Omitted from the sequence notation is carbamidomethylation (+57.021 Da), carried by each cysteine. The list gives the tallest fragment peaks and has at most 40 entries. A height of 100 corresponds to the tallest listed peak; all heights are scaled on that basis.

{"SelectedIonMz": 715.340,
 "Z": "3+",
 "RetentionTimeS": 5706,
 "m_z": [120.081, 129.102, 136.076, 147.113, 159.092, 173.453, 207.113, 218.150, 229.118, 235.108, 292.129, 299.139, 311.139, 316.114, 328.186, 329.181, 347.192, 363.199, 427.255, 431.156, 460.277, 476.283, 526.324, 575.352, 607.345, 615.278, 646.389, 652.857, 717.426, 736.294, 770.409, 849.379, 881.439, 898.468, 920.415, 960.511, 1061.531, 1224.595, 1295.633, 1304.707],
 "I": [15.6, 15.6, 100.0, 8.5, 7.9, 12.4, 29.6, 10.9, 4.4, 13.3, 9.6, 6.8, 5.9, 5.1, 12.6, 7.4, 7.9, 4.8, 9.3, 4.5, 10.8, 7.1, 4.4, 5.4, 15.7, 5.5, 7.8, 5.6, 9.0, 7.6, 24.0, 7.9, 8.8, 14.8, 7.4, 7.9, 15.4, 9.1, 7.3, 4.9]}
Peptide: AYADEWLAYYQYFIEAK, high, 99%
PTMs: none | Backbone bonds with an ion: 12 of 16 | Taxon: Sulfurospirillum multivorans | Measured neutral mass: 2142.998 Da
Assignments: 136.076 imm Y, 207.113 a(2), 770.409 y(6), 607.345 y(5), 129.102 y(1)-H2O, 120.081 imm F, 1061.531 y(8), 898.468 y(7), 235.108 b(2), 218.150 y(2), 460.277 y(4), 292.129 internal YQ, 1224.595 y(9), 881.439 y(7)-NH3, 147.113 y(1), 159.092 imm W, 347.192 y(3), 849.379 b(7), 736.294 b(6), 920.415 b(8), 329.181 y(3)-H2O, 1295.633 y(10), 311.139 internal YF, 316.114 internal ADE, 431.156 internal DEW
Looks chimeric with: VDLVVIAEPFVNEAAVLTSR, charge 3, m/z 714.73; its peaks: 328.186 b(3), 363.199 y(3), 427.255 b(4), 476.283 y(4), 526.324 b(5), 575.352 y(5), 646.389 y(6), 717.426 y(7), 960.511 y(9)

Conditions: The study covers Sulfurospirillum multivorans and Sulfurospirillum cavolei NBRC 109482. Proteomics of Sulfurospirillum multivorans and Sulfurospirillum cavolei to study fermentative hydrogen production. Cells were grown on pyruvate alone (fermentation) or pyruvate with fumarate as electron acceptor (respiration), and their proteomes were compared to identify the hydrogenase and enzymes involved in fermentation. Recorded for this sample: material: cells; extract: crude extract, short SDS gel cleanup. Digestion was done with trypsin. Instrument and fragmentation method: Orbitrap Fusion, HCD.